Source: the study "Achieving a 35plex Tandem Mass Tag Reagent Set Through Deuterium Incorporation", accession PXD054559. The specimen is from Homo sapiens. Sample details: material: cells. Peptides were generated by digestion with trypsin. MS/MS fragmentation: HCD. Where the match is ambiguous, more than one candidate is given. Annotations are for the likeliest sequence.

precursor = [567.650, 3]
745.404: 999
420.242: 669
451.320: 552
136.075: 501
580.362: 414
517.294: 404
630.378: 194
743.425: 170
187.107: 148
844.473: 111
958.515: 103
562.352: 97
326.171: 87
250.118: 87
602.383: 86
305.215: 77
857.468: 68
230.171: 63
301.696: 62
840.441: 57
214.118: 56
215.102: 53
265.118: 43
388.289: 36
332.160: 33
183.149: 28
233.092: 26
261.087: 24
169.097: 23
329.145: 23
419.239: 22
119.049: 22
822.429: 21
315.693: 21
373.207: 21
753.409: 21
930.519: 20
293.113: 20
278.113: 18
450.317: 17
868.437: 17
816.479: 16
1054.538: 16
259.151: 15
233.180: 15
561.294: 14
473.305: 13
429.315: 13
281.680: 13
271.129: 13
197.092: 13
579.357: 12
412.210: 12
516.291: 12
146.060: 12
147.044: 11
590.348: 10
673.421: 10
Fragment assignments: 451.320 -> y1 +K[TMTpro], 580.362 -> y2 +E, 743.425 -> y3 +Y, 857.468 -> y4 +N, 420.242 -> b1 +[TMTpro]-D, 517.294 -> b2 +P, 630.378 -> b3 +I, 745.404 -> b4 +D, 844.473 -> b5 +V, 958.515 -> b6 +N, 562.352 -> y2-H2O, 281.680 -> y2-H2O++, 840.441 -> y4-NH3, 1054.538 -> y6-NH3, 602.383 -> a3, 816.479 -> a5, 930.519 -> a6, 187.107 -> internal DV-CO, 214.118 -> internal VN, 215.102 -> internal DV, 250.118 -> internal NY-CO, 265.118 -> internal YE-CO, 278.113 -> internal NY, 293.113 -> internal YE, 326.171 -> internal PID, 329.145 -> internal DVN, 136.075 -> immonium Y, 305.215 -> intact tag
Best hit: [TMTpro]-DPIDVNYEK[TMTpro] (confident, 99%)
Formula: C64[13C]14H123N13[15N]4O24 | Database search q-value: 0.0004 | From protein: Poly [ADP-ribose] polymerase 1 (PARP1, P09874) | Taxon: Homo sapiens | Stretches of unproven order: none